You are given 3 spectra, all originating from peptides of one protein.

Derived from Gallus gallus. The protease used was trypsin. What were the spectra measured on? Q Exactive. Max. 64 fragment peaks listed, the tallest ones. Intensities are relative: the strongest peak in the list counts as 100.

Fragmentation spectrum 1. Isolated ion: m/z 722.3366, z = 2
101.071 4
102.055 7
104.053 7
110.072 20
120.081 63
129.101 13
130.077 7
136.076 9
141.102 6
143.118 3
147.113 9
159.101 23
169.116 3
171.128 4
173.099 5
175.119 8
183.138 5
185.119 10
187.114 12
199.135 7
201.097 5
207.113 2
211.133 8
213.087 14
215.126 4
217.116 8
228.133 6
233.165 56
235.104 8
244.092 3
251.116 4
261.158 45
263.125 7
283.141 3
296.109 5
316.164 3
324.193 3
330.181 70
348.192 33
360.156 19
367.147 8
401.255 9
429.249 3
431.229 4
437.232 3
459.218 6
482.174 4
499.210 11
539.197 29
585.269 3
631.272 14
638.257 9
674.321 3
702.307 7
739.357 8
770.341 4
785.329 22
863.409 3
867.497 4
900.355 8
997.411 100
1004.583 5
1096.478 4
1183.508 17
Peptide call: LFSVPDFVGDAC[Methylthio]K (99%)
Fragment ions: y1 = 147.113, y2 = 296.109, y3 = 367.147, y4 = 482.174, y5 = 539.197, y6 = 638.257, y7 = 785.329, y8 = 900.355, y9 = 997.411, y9^2+ = 499.210, y10 = 1096.478, y11 = 1183.508, b2 = 261.158, b3 = 348.192, y1-H2O = 129.101, b3-H2O = 330.181, b4-H2O = 429.249, a2 = 233.165, internal-PD = 213.087, internal-GDA = 244.092, internal-PDF = 360.156, internal-FSVP = 431.229, internal-PDFVGD = 631.272, imm(F) = 120.081

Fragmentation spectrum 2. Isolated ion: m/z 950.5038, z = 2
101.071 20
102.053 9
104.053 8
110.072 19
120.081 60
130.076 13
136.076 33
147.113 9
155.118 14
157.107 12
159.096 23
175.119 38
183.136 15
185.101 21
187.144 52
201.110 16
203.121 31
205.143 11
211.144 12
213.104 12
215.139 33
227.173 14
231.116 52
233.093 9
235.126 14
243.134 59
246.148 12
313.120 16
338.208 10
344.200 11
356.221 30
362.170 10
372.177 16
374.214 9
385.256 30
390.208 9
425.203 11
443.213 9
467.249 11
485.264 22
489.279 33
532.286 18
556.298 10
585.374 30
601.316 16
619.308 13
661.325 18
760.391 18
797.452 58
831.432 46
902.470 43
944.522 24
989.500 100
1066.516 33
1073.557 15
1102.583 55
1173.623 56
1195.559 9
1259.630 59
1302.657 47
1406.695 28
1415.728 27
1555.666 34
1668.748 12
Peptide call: ELLELEALSAAVESAGAAR (99%)
Fragment ions: y1 = 175.119, y4 = 374.214, y6 = 532.286, y7 = 661.325, y8 = 760.391, y9 = 831.432, y10 = 902.470, y11 = 989.500, y12 = 1102.583, y13 = 1173.623, y14 = 1302.657, b2 = 243.134, b3 = 356.221, b4 = 485.264, y1-H2O = 157.107, b3-H2O = 338.208, b4-H2O = 467.249, a2 = 215.139, internal-ELE = 372.177, internal-ELEA = 443.213

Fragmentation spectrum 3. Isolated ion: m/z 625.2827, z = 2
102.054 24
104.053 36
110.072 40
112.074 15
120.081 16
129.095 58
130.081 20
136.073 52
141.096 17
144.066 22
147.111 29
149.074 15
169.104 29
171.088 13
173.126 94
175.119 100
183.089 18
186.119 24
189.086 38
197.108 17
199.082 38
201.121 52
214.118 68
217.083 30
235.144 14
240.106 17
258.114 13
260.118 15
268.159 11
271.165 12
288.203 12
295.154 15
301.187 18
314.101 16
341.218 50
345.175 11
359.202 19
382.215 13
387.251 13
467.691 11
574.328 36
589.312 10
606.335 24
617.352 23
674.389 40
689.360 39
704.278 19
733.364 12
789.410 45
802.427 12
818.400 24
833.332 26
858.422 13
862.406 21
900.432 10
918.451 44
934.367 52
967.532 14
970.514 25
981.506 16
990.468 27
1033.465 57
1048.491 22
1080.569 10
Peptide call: DTDEDGTEVIR (99%)
Fragment ions: y1 = 175.119, y2 = 288.203, y5 = 617.352, y6 = 674.389, y7 = 789.410, y8 = 918.451, y9 = 1033.465, b2 = 217.083, y8-H2O = 900.432, b3-H2O = 314.101, a2 = 189.086, imm(E) = 102.054

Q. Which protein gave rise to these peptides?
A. Major vault protein (MVP, Q5ZMI4).

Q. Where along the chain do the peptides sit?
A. DTDEDGTEVIR (340-350), LFSVPDFVGDACK (560-572), ELLELEALSAAVESAGAAR (694-712).

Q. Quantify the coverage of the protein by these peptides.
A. The covered part amounts to 43 of 849 residues (5%).